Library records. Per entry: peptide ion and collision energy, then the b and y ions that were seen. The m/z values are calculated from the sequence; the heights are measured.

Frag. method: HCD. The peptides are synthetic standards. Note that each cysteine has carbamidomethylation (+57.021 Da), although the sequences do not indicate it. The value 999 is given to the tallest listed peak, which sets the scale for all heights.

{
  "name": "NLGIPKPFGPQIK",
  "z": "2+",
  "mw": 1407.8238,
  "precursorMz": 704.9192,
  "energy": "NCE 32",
  "msms": [[147.113, 53, "y1"], [228.134, 708, "b2"], [285.156, 593, "b3"], [393.729, 41, "y7^2+"], [398.240, 99, "b4"], [485.308, 46, "y4"], [506.303, 121, "y9^2+"], [542.330, 42, "y5"], [786.451, 423, "y7"], [1011.599, 999, "y9"], [1181.704, 125, "y11"]]
}

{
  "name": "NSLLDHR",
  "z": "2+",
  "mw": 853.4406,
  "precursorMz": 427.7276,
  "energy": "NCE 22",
  "msms": [[175.119, 55, "y1"], [202.082, 249, "b2"], [312.178, 245, "y2"], [315.166, 144, "b3"], [327.190, 122, "y5^2+"], [370.706, 198, "y6^2+"], [427.205, 999, "y3"], [540.289, 368, "y4"], [543.277, 42, "b5"], [653.373, 298, "y5"], [740.405, 55, "y6"]]
}

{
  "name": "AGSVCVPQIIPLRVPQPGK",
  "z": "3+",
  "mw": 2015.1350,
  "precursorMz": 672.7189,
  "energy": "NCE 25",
  "msms": [[129.066, 13, "b2"], [147.113, 10, "y1"], [216.098, 58, "b3"], [301.187, 49, "y3"], [315.166, 46, "b4"], [475.197, 34, "b5"], [496.306, 37, "y9^2+"], [526.298, 17, "y5"], [552.848, 18, "y10^2+"], [574.265, 67, "b6"], [609.390, 9, "y11^2+"], [721.946, 999, "y13^2+"], [771.480, 209, "y14^2+"], [799.377, 7, "b8"], [851.495, 480, "y15^2+"], [901.029, 41, "y16^2+"], [944.545, 15, "y17^2+"], [991.605, 69, "y9"], [1104.689, 16, "y10"]]
}

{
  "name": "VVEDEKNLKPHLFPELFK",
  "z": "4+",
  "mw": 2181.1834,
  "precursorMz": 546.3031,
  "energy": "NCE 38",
  "msms": [[147.113, 751, "y1"], [199.144, 461, "b2"], [294.181, 722, "y2"], [317.184, 115, "y5^2+"], [328.187, 16, "b3"], [344.196, 7, "y8^3+"], [390.718, 31, "y6^2+"], [407.265, 355, "y3"], [419.245, 38, "y10^3+"], [443.214, 25, "b4"], [468.261, 28, "b12^3+"], [515.790, 207, "y8^2+"], [517.284, 16, "b13^3+"], [536.308, 80, "y4"], [537.652, 29, "y13^3+"], [564.316, 295, "y9^2+"], [580.666, 51, "y14^3+"], [619.009, 105, "y15^3+"], [628.364, 85, "y10^2+"], [633.361, 999, "y5"], [645.346, 46, "b11^2+"], [662.023, 140, "y16^3+"], [679.367, 12, "b17^3+"], [684.906, 32, "y11^2+"], [695.046, 98, "y17^3+"], [701.888, 37, "b12^2+"], [741.927, 132, "y12^2+"], [780.429, 513, "y6"], [805.974, 55, "y13^2+"], [814.394, 11, "b7"], [823.949, 18, "b14^2+"], [870.496, 37, "y14^2+"], [893.513, 289, "y7"], [927.478, 13, "b8"], [928.009, 47, "y15^2+"], [992.531, 20, "y16^2+"], [1030.572, 117, "y8"], [1127.625, 376, "y9"], [1255.720, 33, "y10"]]
}

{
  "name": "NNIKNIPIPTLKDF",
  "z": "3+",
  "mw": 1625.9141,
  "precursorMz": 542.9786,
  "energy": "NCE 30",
  "msms": [[166.086, 131, "y1"], [229.093, 132, "b2"], [342.177, 131, "b3"], [349.203, 56, "b6^2+"], [360.700, 779, "y6^2+"], [397.730, 202, "b7^2+"], [409.208, 130, "y3"], [522.292, 140, "y4"], [584.315, 137, "b5"], [623.340, 89, "y5"], [697.399, 675, "b6"], [720.393, 999, "y6"], [794.452, 59, "b7"], [833.477, 50, "y7"], [907.536, 84, "b8"]]
}

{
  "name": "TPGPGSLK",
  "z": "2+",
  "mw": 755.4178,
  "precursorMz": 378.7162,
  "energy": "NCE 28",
  "msms": [[147.113, 91, "y1"], [199.108, 111, "b2"], [251.155, 68, "y5^2+"], [256.129, 17, "b3"], [279.666, 23, "y6^2+"], [328.192, 999, "y7^2+"], [404.250, 30, "y4"], [501.303, 153, "y5"], [558.325, 383, "y6"], [610.320, 18, "b7"], [655.377, 141, "y7"]]
}